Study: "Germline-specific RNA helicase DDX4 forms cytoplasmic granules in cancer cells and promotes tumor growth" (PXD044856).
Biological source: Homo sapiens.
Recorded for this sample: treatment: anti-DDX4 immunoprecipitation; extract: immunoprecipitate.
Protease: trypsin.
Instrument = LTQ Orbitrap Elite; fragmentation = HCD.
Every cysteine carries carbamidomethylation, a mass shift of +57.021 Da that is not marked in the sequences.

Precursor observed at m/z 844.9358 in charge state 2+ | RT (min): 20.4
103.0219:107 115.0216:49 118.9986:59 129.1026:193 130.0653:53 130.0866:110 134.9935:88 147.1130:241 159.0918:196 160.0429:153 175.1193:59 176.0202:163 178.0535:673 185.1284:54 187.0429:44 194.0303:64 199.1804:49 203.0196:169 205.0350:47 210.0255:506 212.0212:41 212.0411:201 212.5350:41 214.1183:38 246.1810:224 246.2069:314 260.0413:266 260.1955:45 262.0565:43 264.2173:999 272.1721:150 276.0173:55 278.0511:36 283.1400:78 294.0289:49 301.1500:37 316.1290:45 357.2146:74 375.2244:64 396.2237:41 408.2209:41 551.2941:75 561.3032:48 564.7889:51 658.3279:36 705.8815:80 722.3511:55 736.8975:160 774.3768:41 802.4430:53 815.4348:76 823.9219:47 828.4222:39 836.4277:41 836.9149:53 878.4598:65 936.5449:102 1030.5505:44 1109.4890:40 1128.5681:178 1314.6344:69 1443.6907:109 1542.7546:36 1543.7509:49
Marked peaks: 147.1130 [y1 +K] | 246.1810 [y2 +V] | 375.2244 [y3 +E] | 561.3032 [y4 +W] | 1030.5505 [y9] | 736.8975 [y13++] | 1128.5681 [b11] | 564.7889 [b11++] | 1314.6344 [b12 +W] | 1443.6907 [b13 +E] | 722.3511 [b13++] | 1542.7546 [b14 +V] | 129.1026 [y1-H2O] | 130.0866 [y1-NH3] | 357.2146 [y3-H2O] | 815.4348 [y7-NH3] | 408.2209 [y7-NH3++] | 836.4277 [parent-NH3++] | 159.0918 [Imm-W] | 1543.7509 [b14 isotope]
ID: TDAQSRPTSLAWEVK (fairly high, 90%)
Modified residues: none
Monoisotopic mass: 1687.8529 Da
Share of listed intensity explained: 27%
Cleavages seen: 6 of 14
Protein: S phase cyclin A-associated protein in the endoplasmic reticulum (SCAPER, Q9BY12)
Residues: 160-174
Observed mass: 1687.857 Da
Order not fixed by the main ion series: T1-D2, A3-R6, P7-A11